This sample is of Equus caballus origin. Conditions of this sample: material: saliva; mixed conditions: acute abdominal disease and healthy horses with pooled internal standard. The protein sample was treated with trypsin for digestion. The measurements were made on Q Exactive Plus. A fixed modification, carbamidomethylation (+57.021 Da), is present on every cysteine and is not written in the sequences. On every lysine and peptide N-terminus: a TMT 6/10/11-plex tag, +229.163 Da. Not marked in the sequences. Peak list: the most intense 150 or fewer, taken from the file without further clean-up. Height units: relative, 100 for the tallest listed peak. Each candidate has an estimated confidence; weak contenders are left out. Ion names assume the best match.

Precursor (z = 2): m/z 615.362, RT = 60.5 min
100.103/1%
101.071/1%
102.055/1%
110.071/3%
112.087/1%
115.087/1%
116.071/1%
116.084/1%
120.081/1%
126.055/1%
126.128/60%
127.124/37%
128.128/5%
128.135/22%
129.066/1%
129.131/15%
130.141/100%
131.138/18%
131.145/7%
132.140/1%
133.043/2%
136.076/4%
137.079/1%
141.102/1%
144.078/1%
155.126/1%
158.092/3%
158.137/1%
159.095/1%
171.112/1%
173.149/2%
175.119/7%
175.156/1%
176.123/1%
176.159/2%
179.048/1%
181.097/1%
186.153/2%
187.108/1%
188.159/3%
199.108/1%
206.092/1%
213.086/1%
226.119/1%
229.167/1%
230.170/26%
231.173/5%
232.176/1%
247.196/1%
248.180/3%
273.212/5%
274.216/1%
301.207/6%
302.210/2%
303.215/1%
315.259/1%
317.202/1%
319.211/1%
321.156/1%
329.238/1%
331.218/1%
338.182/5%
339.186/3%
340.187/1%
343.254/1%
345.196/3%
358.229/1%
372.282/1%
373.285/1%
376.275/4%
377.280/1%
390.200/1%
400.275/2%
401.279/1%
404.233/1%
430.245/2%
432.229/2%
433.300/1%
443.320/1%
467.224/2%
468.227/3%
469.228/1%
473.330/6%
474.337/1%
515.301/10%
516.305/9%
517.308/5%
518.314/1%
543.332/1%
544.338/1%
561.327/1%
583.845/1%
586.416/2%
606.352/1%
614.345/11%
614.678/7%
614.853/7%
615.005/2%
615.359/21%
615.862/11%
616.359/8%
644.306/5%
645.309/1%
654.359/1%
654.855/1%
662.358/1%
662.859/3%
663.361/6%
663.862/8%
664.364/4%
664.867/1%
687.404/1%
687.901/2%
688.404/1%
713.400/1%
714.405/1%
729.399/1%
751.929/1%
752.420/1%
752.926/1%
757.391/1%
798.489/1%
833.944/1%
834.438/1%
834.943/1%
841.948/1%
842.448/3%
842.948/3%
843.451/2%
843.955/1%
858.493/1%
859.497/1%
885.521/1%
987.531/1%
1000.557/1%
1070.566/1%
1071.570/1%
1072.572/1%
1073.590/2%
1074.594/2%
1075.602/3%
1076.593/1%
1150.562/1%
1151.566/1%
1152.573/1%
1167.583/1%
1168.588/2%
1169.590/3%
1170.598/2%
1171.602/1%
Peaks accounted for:
126.128: tag reporter
127.124: tag reporter
128.128: tag reporter
128.135: tag reporter
129.131: tag reporter
130.141: tag reporter
131.138: tag reporter
131.145: tag reporter
132.140: tag reporter 13C
230.170: whole tag
231.173: whole tag 13C
232.176: whole tag 13C2
317.202: a1+
345.196: b1+
376.275: y1+
377.280: y1+ 13C
404.233: a2+
432.229: b2+
473.330: y2+
474.337: y2+ 13C
586.416: y3+
606.352: prec-H2O++
615.359: prec++
615.862: prec++ 13C
616.359: prec++ 13C2
644.306: b4+
645.309: b4+ 13C
729.399: a5+
757.391: b5+
798.489: y5+
885.521: y6+
Possible peptides:
1. DSPDLPK, probability 55%
2. something else, probability 45%
Precursor neutral mass: 1228.709 Da